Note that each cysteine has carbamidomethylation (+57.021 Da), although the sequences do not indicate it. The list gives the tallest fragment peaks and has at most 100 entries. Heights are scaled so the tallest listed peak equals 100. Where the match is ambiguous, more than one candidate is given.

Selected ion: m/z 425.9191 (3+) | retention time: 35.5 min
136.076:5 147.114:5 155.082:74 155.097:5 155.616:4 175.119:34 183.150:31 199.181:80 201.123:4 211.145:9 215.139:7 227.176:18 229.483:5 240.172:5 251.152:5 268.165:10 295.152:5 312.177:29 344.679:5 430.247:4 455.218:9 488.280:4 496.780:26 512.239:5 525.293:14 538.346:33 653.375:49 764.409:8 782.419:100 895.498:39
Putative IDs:
1. LLGPIEDILHR (prob. 99%)
PTMs: none
Formula: C58H98N16O16
Theoretical neutral mass: 1274.7347 Da
Mass error: +0.6 ppm
Share of listed intensity explained: 89%
Bond coverage: 8 of 10
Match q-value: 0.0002
Residues whose order the peaks leave open: none
Peak assignments:
m/z 155.082: internal-GP
m/z 175.119: y1
m/z 183.150: internal-PI-CO
m/z 199.181: a2
m/z 211.145: internal-PI
m/z 227.176: b2
m/z 251.152: internal-LH
m/z 268.165: internal-LGP
m/z 295.152: y2-NH3
m/z 312.177: y2
m/z 496.780: y8++
m/z 525.293: y9++
m/z 538.346: y4
m/z 653.375: y5
m/z 764.409: y6-H2O
m/z 782.419: y6
m/z 895.498: y7

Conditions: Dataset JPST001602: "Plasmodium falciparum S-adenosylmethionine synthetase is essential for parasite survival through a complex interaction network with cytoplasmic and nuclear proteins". The study characterises S-adenosylmethionine synthetase (PfSAMS) of Plasmodium falciparum with a conditional knockdown and proximity-dependent biotin identification (BioID). Parasite lines expressing PfSAMS fused to GFP-BirA were biotin-labelled, and biotinylated proteins from schizonts or gametocytes were enriched on streptavidin and compared with controls to define the PfSAMS interaction network. The sample: organism: Plasmodium falciparum; strain: NF54; extract: streptavidin pull-down of biotinylated proteins; method: nanoLC-MS/MS Orbitrap Exploris 480 DDA positive mode. The protease used was trypsin. Fragmented by HCD.